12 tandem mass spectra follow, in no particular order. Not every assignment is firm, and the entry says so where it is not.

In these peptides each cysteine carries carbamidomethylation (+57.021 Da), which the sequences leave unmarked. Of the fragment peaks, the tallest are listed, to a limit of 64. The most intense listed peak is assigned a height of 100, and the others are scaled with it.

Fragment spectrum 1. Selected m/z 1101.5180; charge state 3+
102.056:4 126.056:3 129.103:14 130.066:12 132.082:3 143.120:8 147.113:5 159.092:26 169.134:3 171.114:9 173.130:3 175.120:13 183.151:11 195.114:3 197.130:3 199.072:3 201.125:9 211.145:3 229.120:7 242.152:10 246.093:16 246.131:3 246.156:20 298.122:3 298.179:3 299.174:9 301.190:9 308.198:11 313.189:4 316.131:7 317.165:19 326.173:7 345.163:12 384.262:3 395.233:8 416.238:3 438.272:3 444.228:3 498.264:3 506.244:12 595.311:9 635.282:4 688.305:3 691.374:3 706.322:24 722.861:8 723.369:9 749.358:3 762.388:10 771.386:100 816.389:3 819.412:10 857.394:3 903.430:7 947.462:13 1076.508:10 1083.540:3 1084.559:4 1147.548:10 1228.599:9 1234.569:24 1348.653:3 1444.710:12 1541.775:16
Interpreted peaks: y1 +R at 175.120; y2 +A at 246.156; y4 +ME at 506.244; y5 +E at 635.282; y6 +A at 706.322; y7 +I at 819.412; y8 +Q at 947.462; y9 +E at 1076.508; y10 +A at 1147.548; y11 +S at 1234.569; y13 +PL at 1444.710; y13²⁺ at 722.861; y14 +P at 1541.775; y14²⁺ at 771.386; b3 +MGG at 246.093; b4 +V at 345.163; b5 +V at 444.228; b7 +ED at 688.305; b8 +K at 816.389; b9 +S at 903.430; b12 +PVE at 1228.599; y14-H2O²⁺ at 762.388; a4 at 317.165; PV-CO internal at 169.134; LS-CO internal at 173.130; PL-CO internal at 183.151; PP internal at 195.114; PV internal at 197.130; LS internal at 201.125; PL internal at 211.145; VE internal at 229.120; QI internal at 242.152; EW-H2O internal at 298.122; PLS internal at 298.179; PPL internal at 308.198; KSP internal at 313.189; EW internal at 316.131; PVE internal at 326.173; PPLS internal at 395.233; PPLSAE internal at 595.311; E immonium at 102.056; W immonium at 159.092; y13²⁺ isotope at 723.369
Sequences that fit:
- MGGVVEDKSPVEWESEPPLSAEQIAEMEAR with an M+2 precursor, probability 99%
Calculated monoisotopic mass: 3299.5326 Da
Bond coverage: 19 of 29
Taxon: Neurospora crassa
Order taken from the database: M1-G3, E6-D7, P10-E12, W13-E16, P18-L19, M27-E28

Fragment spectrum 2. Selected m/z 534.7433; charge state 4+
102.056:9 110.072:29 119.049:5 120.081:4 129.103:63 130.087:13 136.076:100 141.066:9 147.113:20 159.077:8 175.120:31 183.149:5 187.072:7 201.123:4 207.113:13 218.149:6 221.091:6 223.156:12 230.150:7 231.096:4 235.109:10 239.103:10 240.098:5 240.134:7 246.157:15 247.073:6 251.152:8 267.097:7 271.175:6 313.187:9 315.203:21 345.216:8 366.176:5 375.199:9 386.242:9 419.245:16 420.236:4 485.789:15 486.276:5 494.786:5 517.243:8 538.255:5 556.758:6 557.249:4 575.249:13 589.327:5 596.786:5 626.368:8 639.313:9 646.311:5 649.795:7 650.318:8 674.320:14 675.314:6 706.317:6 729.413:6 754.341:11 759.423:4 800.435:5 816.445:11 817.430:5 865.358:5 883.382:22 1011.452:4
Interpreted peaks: y1 +R at 175.120; y2 +A at 246.157; y3 +E at 375.199; y4 +Y at 538.255; y5 +T at 639.313; y6 +D at 754.341; y7 +E at 883.382; y9²⁺ +TK at 556.758; y11²⁺ +GE at 649.795; b5 at 575.249; b6 +V at 674.320; y7-H2O at 865.358; b5-H2O at 557.249; E immonium at 102.056; Y immonium at 136.076
Sequences that fit:
- KMEGEVYGETKEDTYEAR with an M+1 precursor, probability 99%
Calculated monoisotopic mass: 2133.9525 Da
Bond coverage: 11 of 17
Taxon: Neurospora crassa
Order taken from the database: K1-E5, G8-E9, T10-K11

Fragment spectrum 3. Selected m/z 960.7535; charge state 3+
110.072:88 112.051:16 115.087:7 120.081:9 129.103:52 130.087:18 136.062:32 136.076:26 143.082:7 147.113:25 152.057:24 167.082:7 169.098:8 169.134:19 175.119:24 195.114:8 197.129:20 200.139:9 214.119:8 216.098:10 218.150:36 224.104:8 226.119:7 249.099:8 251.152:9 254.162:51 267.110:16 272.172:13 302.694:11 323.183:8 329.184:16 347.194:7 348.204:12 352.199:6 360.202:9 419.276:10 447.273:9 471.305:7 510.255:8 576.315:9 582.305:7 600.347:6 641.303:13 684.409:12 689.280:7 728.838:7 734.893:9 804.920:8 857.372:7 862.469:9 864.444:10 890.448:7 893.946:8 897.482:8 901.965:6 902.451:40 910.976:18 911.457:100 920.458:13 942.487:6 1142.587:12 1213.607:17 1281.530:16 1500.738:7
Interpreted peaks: y1 +K at 147.113; y2 +A at 218.150; y3 +E at 347.194; y4 +Y at 510.255; y5 +M at 641.303; y7 +TD at 857.372; b2 +VP at 197.129; b4 +LH at 447.273; b5 +E at 576.315; b11²⁺ at 582.305; b14 +EAH at 1500.738; y1-H2O at 129.103; y1-NH3 at 130.087; y2-H2O at 200.139; y3-H2O at 329.184; y11-H3PO4 at 1281.530; a2 at 169.134; a4 at 419.276; PLH internal at 348.204; H immonium at 110.072; Y immonium at 136.076
Sequences that fit:
- VPLHETTVANTEAHPET(+79.97)DTDMYEAK with an M+1 precursor, probability 85%
Calculated monoisotopic mass: 2878.2368 Da
Bond coverage: 11 of 24
Taxon: Neurospora crassa
Order taken from the database: V1-P2, L3-H4, T6-T11, E12-H14, P15-D18, T19-D20

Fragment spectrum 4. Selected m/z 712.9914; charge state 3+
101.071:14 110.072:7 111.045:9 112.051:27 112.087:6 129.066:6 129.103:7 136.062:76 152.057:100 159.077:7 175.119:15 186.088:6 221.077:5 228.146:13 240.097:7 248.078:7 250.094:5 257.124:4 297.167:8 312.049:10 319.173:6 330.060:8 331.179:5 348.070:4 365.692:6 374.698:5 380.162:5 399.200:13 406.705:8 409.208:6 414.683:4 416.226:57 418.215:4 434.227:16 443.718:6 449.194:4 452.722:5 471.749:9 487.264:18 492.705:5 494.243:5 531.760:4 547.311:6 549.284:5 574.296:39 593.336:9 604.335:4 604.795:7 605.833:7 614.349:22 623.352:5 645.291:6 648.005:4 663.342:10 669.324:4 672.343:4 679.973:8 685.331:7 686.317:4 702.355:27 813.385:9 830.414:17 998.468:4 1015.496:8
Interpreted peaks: y1 +R at 175.119; y3 +GS at 319.173; y4 +P at 416.226; y5 +A at 487.264; y6 +S at 574.296; y7 +Q at 702.355; y8 +Q at 830.414; y10 +GQ at 1015.496; b2 +RA at 228.146; b5 +S(+79.97)HL at 645.291; y4-NH3 at 399.200; y7-NH3 at 685.331; y8-NH3 at 813.385; y8-H2O²⁺ at 406.705; y10-NH3 at 998.468; b3-H3PO4 at 297.167; b4-H3PO4 at 434.227; b5-H3PO4 at 547.311; b6-H3PO4 at 604.335; b7-H3PO4²⁺ at 331.179; b8-H3PO4²⁺ at 374.698; b8-H2O²⁺ at 414.683; b9-H3PO4²⁺ at 418.215; b13-H3PO4²⁺ at 604.795; TG internal at 159.077; GQ internal at 186.088; QQ internal at 257.124; Q immonium at 101.071; H immonium at 110.072; R-NH3 immonium at 112.087
Sequences that fit:
- RAS(+79.97)HLGGSSSTGQQQSAPGSR with an M+1 precursor, probability 99%
Calculated monoisotopic mass: 2134.9505 Da
Bond coverage: 10 of 20
Taxon: Neurospora crassa
Order taken from the database: R1-A2, S3-L5, G6-T11, G12-Q13, G19-S20

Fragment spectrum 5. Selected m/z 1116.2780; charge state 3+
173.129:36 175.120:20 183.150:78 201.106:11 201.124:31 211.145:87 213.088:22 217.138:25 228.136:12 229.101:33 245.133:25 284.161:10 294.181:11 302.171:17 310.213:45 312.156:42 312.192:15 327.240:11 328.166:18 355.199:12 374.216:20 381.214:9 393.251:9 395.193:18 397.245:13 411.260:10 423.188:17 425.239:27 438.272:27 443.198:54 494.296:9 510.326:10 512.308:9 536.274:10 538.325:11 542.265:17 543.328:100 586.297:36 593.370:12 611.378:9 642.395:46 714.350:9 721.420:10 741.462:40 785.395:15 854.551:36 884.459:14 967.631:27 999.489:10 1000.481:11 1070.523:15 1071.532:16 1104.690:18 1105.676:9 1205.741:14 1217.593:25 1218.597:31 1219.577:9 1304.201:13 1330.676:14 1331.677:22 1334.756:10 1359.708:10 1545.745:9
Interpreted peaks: y1 +R at 175.120; y5 at 543.328; y6 +V at 642.395; y7 +V at 741.462; y8 +I at 854.551; y9 +L at 967.631; y10 +H at 1104.690; y11 +T at 1205.741; y23²⁺ at 1304.201; b2 +SL at 201.124; b3 +T at 302.171; b5 +PI at 512.308; b6 +V at 611.378; y24-NH3²⁺ at 1359.708; b3-H2O at 284.161; b4-H2O at 381.214; b5-H2O at 494.296; b6-H2O at 593.370; b7-H2O at 721.420; a2 at 173.129; LTP-H2O internal at 294.181; PIV internal at 310.213; PDV internal at 312.156; LTP internal at 312.192; VPLS internal at 397.245; TPIV internal at 411.260; PDVL internal at 425.239; PIVQ internal at 438.272; PDVLI internal at 538.325
Sequences that fit:
- SLTPIVQPDVLIQDSEYLETHLIVVPLSAR with an M+1 precursor, probability 85%
Calculated monoisotopic mass: 3344.8232 Da
Bond coverage: 13 of 29
Taxon: Neurospora crassa
Order taken from the database: S1-L2, P4-I5, P8-E19, P26-A29

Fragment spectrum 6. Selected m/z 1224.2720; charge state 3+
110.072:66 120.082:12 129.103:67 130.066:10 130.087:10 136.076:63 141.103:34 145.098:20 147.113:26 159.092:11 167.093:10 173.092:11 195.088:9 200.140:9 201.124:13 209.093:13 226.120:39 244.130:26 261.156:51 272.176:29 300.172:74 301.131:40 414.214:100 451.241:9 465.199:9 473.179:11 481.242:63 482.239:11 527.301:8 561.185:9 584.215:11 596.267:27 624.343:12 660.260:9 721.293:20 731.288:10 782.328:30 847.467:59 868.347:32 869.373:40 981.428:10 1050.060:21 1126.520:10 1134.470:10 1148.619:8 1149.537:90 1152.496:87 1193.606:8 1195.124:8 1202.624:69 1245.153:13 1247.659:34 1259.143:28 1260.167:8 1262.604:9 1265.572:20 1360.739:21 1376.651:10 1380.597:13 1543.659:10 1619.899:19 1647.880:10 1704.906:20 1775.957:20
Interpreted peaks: y1 +K at 147.113; y2 +N at 261.156; y4 +GY at 481.242; y5 +D at 596.267; y7 +GE at 782.328; y8 +S at 869.373; y10 +PW at 1152.496; y11 +L at 1265.572; y12 +D at 1380.597; y13 +Y at 1543.659; b2 +TA at 173.092; b4 +YE at 465.199; b7 +LLR at 847.467; b10 +PFG at 1148.619; b11 +V at 1247.659; b11²⁺ at 624.343; b12 +I at 1360.739; b15 +SSI at 1647.880; b16 +G at 1704.906; b22²⁺ at 1202.624; b23²⁺ +L at 1259.143; y1-H2O at 129.103; y1-NH3 at 130.087; y2-NH3 at 244.130; y10-H2O at 1134.470; b22-H2O²⁺ at 1193.606; a2 at 145.098; GH-CO internal at 167.093; GH internal at 195.088; IS internal at 201.124; HY internal at 301.131; GHYD internal at 473.179; H immonium at 110.072; F immonium at 120.082; Y immonium at 136.076; W immonium at 159.092
Sequences that fit:
- TAYELLRPFGVISSIGVQGHYDLPWSGEDGYNK with an M+2 precursor, probability 99%
Calculated monoisotopic mass: 3667.7947 Da
Bond coverage: 18 of 32
Taxon: Neurospora crassa
Order taken from the database: T1-A2, Y3-E4, L5-R7, P8-G10, S13-I15, V17-H20, P24-W25, G27-E28, G30-Y31

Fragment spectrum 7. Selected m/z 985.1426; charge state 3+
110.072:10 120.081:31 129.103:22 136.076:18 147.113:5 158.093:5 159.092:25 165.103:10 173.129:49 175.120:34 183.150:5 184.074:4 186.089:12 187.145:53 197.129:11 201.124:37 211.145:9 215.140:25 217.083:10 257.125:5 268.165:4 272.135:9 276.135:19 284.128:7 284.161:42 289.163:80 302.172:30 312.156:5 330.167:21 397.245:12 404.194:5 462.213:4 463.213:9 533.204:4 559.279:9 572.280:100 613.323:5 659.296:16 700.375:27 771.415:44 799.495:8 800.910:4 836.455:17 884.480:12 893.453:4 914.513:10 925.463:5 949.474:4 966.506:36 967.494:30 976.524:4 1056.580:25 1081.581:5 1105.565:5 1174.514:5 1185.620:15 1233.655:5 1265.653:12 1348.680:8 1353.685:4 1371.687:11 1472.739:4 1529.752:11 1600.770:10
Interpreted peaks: y1 +R at 175.120; y2 +N at 289.163; y3 +D at 404.194; y5 +PA at 572.280; y6 +K at 700.375; y7 +A at 771.415; y8 +I at 884.480; y10 +AT at 1056.580; y11 +E at 1185.620; y12 +W at 1371.687; y13 +T at 1472.739; y14 +G at 1529.752; y15²⁺ +A at 800.910; y17²⁺ +GQ at 893.453; b2 +SL at 201.124; b3 +T at 302.172; y1-NH3 at 158.093; y2-NH3 at 272.135; y12-H2O at 1353.685; b3-H2O at 284.161; b4-H2O at 397.245; b6-H2O at 613.323; a2 at 173.129; NA internal at 186.089; LT-CO internal at 187.145; LT-H2O internal at 197.129; LT internal at 215.140; DT internal at 217.083; GQA internal at 257.125; TID-H2O internal at 312.156; TID internal at 330.167; Y immonium at 136.076; W immonium at 159.092
Sequences that fit:
- SLTIDTMNAGYGQAGTWEATIAKPADNR with an M+1 precursor, probability 85%
- SLTIDTMN(+0.98)AGYGQAGTWEATIAKPADNR, probability 10%
Calculated monoisotopic mass: 2951.4083 Da
Bond coverage: 16 of 27
Taxon: Neurospora crassa
Order taken from the database: S1-L2, I4-Y11, G12-Q13, A19-T20, P24-A25

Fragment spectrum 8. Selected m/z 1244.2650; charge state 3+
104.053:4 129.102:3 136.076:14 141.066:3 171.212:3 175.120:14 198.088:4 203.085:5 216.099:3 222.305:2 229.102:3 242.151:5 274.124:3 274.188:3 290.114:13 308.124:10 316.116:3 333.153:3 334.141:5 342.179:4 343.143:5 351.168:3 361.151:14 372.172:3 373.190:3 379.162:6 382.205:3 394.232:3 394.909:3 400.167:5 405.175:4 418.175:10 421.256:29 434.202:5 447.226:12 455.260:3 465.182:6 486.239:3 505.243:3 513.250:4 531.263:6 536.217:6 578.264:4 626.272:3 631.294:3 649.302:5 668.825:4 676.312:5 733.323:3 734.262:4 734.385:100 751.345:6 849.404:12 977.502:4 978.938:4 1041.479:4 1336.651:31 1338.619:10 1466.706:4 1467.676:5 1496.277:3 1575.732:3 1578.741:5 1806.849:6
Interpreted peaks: y1 +R at 175.120; y2 +V at 274.188; y3 +F at 421.256; y6 +PTD at 734.385; y7 +D at 849.404; y8 +K at 977.502; y11 +PMM at 1336.651; y11²⁺ at 668.825; b3 +YGS at 308.124; b4 +A at 379.162; b8 at 751.345; b2-H2O at 203.085; b3-H2O at 290.114; b4-H2O at 361.151; b7-H2O at 676.312; a4 at 351.168; GSA-H2O internal at 198.088; GSA internal at 216.099; PM internal at 229.102; ALG internal at 242.151; AMA internal at 274.124; DEA internal at 316.116; MALG internal at 373.190; M immonium at 104.053; Y immonium at 136.076
Sequences that fit:
- YGSAMALGIACAGTGLDEAIDLLEPMMKDPTDFVR with an M+2 precursor, probability 90%
Calculated monoisotopic mass: 3727.7606 Da
Bond coverage: 10 of 34
Taxon: Neurospora crassa
Order taken from the database: Y1-S3, M5-G8, I9-E24, P25-M27, P30-D32

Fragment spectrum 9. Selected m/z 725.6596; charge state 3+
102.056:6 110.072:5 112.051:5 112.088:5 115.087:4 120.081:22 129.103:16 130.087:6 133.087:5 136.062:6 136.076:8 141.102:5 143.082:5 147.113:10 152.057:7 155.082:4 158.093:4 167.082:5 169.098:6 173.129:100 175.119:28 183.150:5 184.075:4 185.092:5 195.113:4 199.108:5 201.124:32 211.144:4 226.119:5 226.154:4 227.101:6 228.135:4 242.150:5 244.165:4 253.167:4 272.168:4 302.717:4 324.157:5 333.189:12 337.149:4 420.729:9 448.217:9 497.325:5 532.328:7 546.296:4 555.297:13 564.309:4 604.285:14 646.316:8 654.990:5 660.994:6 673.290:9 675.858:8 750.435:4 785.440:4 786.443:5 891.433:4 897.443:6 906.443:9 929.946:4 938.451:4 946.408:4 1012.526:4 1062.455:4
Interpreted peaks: y1 +R at 175.119; y3 +SA at 333.189; y4 +D at 448.217; b2 +SL at 201.124; y1-NH3 at 158.093; y10-CH4SO at 1062.455; y18-H3PO4²⁺ at 938.451; a2 at 173.129; a3 at 244.165; AGV internal at 228.135; LAG internal at 242.150; R-NH3 immonium at 112.088
Sequences that fit:
- SLAGVLRPSS(+79.97)PTSM(+15.99)MDDSAR with an M+1 precursor, probability 30%
- SLAGVLRPSSPTS(+79.97)M(+15.99)MDDSAR with an M+1 precursor, probability 5%

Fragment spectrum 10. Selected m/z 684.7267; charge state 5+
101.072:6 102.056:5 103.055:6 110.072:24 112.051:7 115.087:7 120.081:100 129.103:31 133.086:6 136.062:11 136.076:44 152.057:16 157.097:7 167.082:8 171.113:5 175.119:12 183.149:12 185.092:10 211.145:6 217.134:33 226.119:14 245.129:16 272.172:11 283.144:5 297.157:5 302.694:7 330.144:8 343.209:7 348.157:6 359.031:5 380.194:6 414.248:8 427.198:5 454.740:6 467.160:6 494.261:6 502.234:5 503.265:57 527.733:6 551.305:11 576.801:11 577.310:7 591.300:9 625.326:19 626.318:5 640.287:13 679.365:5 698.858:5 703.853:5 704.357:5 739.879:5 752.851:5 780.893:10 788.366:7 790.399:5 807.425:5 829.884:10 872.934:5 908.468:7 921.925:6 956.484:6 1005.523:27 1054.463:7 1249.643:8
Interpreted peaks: y1 +R at 175.119; y2 +P at 272.172; y3 +A at 343.209; y4 +A at 414.248; y5 +H at 551.305; y6 +Q at 679.365; y7 +Q at 807.425; y8 +T at 908.468; y8²⁺ at 454.740; y9 +P at 1005.523; y9²⁺ at 503.265; y10²⁺ +F at 576.801; y11 +P at 1249.643; y11²⁺ at 625.326; y12²⁺ +F at 698.858; b8 at 1054.463; b8²⁺ at 527.733; b10²⁺ +PQ at 640.287; b10³⁺ at 427.198; b12²⁺ +PQ at 752.851; b12³⁺ at 502.234; b13²⁺ +A at 788.366; y7-NH3 at 790.399; y9-H2O²⁺ at 494.261; b8-H3PO4 at 956.484; b10-H3PO4²⁺ at 591.300; b12-H3PO4²⁺ at 703.853; b14-H2O²⁺ at 829.884; b16-H2O²⁺ at 921.925; PS-CO internal at 157.097; PS-H2O internal at 167.082; PS internal at 185.092; FP-CO internal at 217.134; PQ internal at 226.119; FP internal at 245.129; PQA internal at 297.157; PSY-H2O internal at 330.144; PSY internal at 348.157; Q immonium at 101.072; H immonium at 110.072; F immonium at 120.081; Y immonium at 136.076; b12-H3PO4²⁺ isotope at 704.357
Sequences that fit:
- RS(+79.97)SQQHLHPQPQATPSYFPFPTQQHAAPR, probability 50%
- RSS(+79.97)QQHLHPQPQATPSYFPFPTQQHAAPR, probability 50%
Taxon: Neurospora crassa

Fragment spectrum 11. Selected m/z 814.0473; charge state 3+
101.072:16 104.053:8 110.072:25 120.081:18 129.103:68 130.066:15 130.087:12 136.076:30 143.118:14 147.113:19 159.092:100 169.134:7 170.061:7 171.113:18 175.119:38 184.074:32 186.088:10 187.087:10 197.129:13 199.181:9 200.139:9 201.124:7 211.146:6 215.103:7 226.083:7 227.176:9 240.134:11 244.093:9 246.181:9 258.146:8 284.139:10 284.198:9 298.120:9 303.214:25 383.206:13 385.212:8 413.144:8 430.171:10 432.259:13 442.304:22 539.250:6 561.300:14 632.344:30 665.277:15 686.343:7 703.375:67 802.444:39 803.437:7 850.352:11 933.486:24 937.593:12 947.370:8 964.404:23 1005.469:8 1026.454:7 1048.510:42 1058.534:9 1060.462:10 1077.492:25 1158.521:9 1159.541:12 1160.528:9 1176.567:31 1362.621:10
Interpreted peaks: y1 +R at 175.119; y2 +K at 303.214; y3 +E at 432.259; y4 +E at 561.300; y5 +A at 632.344; y6 +A at 703.375; y7 +V at 802.444; y8 +M at 933.486; y9 +D at 1048.510; y10 +Q at 1176.567; b2 +KE at 258.146; b3²⁺ +D at 187.087; b5 +YE at 665.277; b7 +GQ at 850.352; b8 +N at 964.404; b9 +L at 1077.492; b9²⁺ at 539.250; y6-NH3 at 686.343; y10-NH3 at 1159.541; b2-H2O at 240.134; b8-NH3 at 947.370; b9-NH3 at 1060.462; VA-CO internal at 143.118; VA internal at 171.113; GQ internal at 186.088; QD internal at 244.093; WQD internal at 430.171; Q immonium at 101.072; M immonium at 104.053; Y immonium at 136.076; W immonium at 159.092
Sequences that fit:
- KEDYEGQNLWQDMVAAEEKR with an M+1 precursor, probability 99%
Calculated monoisotopic mass: 2438.1172 Da
Bond coverage: 16 of 19
Taxon: Neurospora crassa
Order taken from the database: K1-E2, Y4-E5, G6-Q7

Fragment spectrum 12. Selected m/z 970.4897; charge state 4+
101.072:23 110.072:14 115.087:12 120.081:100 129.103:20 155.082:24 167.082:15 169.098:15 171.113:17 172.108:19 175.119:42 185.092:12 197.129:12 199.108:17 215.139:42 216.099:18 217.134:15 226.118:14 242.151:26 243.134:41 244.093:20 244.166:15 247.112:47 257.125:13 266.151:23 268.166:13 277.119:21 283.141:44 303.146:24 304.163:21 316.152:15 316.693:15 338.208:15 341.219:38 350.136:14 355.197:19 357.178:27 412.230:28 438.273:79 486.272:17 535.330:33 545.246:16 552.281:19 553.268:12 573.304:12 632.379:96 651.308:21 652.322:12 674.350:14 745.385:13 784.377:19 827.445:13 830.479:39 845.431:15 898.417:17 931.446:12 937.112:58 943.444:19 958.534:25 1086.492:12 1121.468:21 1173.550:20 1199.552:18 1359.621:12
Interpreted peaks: y2 +PK at 244.166; y3 +P at 341.219; y3²⁺ at 171.113; y4 +P at 438.273; y5 +P at 535.330; y5²⁺ at 268.166; y6 +P at 632.379; y6²⁺ at 316.693; y8 +PT at 830.479; y10 +GA at 958.534; b2 +NT at 216.099; y1-H2O at 129.103; b6-H2O at 552.281; b6-NH3 at 553.268; PAG internal at 226.118; GIA internal at 242.151; QGA internal at 257.125; PPA internal at 266.151; PGQ internal at 283.141; PSVA internal at 355.197; PPPPP internal at 486.272; Q immonium at 101.072; F immonium at 120.081
Sequences that fit:
- NTPSVAPLTS(+79.97)PFPGQPGIASPPPAGPFQQGAPTPPPPPK with an M+2 precursor, probability 30%
- NTPS(+79.97)VAPLTSPFPGQPGIASPPPAGPFQQGAPTPPPPPK with an M+2 precursor, probability 15%
- NTPSVAPLTSPFPGQPGIAS(+79.97)PPPAGPFQQGAPTPPPPPK with an M+2 precursor, probability 10%

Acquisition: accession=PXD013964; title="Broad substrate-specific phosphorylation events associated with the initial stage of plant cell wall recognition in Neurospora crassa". The sample under study is from Neurospora crassa. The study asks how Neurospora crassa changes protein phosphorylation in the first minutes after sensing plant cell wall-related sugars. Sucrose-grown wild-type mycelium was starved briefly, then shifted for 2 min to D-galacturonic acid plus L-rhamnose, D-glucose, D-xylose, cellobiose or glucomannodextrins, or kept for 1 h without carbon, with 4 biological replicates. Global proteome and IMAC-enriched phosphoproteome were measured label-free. Digestion protease: trypsin. Which instrument? Q Exactive.